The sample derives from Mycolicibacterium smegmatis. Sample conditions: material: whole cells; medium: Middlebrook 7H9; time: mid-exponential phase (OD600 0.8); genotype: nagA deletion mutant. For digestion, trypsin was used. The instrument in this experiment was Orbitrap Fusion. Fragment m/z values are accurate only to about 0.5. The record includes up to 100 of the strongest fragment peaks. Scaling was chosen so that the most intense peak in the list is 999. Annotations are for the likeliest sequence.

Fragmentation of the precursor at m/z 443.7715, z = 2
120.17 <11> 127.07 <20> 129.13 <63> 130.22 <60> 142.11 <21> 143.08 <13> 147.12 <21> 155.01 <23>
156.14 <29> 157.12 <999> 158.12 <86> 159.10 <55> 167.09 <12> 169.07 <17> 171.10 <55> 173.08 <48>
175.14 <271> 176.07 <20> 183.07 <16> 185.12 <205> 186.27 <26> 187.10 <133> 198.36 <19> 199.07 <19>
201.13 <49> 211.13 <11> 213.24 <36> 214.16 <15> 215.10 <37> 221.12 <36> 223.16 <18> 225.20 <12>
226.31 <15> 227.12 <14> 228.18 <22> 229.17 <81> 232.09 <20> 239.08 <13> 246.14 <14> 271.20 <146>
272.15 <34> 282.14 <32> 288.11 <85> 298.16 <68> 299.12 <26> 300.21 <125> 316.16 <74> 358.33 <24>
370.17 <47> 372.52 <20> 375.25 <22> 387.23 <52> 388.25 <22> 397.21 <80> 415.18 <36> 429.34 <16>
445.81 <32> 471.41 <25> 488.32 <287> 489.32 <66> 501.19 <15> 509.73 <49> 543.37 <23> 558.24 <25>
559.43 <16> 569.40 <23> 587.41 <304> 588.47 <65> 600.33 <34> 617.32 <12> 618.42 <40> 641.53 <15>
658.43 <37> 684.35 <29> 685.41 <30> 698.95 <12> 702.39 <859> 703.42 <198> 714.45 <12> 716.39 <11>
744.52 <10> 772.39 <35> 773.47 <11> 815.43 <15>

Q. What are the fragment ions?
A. 175.14 y1, 288.11 y2, 387.23 y3, 488.32 y4, 587.41 y5, 702.39 y6, 185.12 b2, 300.21 b3, 271.20 y2-NH3, 569.40 y5-H2O, 685.41 y6-NH3, 282.14 b3-H2O, 157.12 a2 or y1-H2O, 489.32 y4 iso1, 588.47 y5 iso1, 703.42 y6 iso1

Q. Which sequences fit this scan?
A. AIDVTVLR [confident, 99%]

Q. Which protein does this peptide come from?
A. Thymidylate synthase (MSMEG_2744, A0QVY9), residues 2 to 9.

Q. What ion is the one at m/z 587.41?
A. m/z 587.41 is y5: the last 5 residues (VTVLR), charge 1+.

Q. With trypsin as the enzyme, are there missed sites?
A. None.